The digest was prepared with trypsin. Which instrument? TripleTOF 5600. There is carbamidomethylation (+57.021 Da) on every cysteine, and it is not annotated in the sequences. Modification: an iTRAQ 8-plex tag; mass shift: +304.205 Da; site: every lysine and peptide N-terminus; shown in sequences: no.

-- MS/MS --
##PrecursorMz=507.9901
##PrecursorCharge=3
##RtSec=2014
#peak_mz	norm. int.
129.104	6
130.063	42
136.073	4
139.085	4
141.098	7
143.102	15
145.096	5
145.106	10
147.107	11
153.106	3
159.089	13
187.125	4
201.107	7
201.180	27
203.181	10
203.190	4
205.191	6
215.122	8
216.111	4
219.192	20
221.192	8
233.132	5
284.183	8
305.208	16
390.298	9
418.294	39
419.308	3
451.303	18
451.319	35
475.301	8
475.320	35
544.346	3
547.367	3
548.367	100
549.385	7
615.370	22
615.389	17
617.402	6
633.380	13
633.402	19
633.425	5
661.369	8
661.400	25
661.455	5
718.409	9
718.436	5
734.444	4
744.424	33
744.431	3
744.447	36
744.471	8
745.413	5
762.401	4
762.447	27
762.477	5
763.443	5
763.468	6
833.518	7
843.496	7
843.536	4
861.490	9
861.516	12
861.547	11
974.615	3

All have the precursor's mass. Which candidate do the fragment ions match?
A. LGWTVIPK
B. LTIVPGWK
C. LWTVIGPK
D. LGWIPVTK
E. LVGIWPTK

A (LGWTVIPK). The counts of b and y ions that match are 8 for A, 2 for B, 4 for C, 4 for D and 2 for E.

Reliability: high, 99%
Peak annotations:
390.298	a1
418.294	b1
451.319	y1
475.320	b2
548.367	y2
633.402	a3
661.400	b3
661.455	y3
744.431	b4-H2O
762.447	b4
763.443	b4 13C
833.518	a5
861.516	b5